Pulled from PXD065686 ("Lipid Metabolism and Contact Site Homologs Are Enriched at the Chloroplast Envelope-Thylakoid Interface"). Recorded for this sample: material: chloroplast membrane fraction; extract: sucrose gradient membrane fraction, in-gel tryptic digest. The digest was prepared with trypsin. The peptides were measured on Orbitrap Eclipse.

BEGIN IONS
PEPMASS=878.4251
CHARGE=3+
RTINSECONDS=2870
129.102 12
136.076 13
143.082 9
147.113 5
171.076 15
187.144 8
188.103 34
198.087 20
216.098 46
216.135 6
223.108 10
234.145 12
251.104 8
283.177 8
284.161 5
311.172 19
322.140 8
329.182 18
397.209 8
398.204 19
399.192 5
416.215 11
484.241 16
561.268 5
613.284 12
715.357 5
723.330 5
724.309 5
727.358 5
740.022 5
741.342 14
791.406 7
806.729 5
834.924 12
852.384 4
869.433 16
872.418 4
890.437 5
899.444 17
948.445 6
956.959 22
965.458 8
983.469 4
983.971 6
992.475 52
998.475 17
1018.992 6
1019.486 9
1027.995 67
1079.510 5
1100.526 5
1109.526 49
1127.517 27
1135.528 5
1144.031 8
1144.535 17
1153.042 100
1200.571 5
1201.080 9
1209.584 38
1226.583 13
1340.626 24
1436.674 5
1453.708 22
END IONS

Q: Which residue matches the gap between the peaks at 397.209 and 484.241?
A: Subtraction gives 87.032, which matches the residue mass of serine (S) (87.032).

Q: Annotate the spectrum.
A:
m/z 147.113: y1
m/z 234.145: y2
m/z 397.209: y3
m/z 484.241: y4
m/z 613.284: y5
m/z 741.342: y6
m/z 869.433: y7
m/z 998.475: y8
m/z 1127.517: y9
m/z 1226.583: y10
m/z 1340.626: y11
m/z 1453.708: y12
m/z 727.358: y12^2
m/z 791.406: y13^2
m/z 834.924: y14^2
m/z 899.444: y15^2
m/z 956.959: y16^2
m/z 992.475: y17^2
m/z 1027.995: y18^2
m/z 1109.526: y19^2
m/z 1153.042: y20^2
m/z 1209.584: y21^2
m/z 806.729: y21^3
m/z 216.098: b2
m/z 329.182: b3
m/z 416.215: b4
m/z 1200.571: b21^2
m/z 129.102: y1-18
m/z 216.135: y2-18
m/z 723.330: y6-18
m/z 724.309: y6-17
m/z 1436.674: y12-17
m/z 890.437: y15-18^2
m/z 948.445: y16-17^2
m/z 983.469: y17-18^2
m/z 983.971: y17-17^2
m/z 1018.992: y18-18^2
m/z 1019.486: y18-17^2
m/z 1100.526: y19-18^2
m/z 1144.031: y20-18^2
m/z 1144.535: y20-17^2
m/z 1201.080: y21-17^2
m/z 198.087: b2-18
m/z 311.172: b3-18
m/z 398.204: b4-18
m/z 399.192: b4-17
m/z 561.268: b5-18
m/z 188.103: a2
m/z 872.418: parent-18^3
m/z 143.082: int AA
m/z 223.108: int SY-28
m/z 251.104: int SY
m/z 322.140: int SYA
m/z 136.076: immonium Y

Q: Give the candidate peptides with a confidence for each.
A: NTLSYAADESKLNVEEKQESYSK
Certainty: 0.99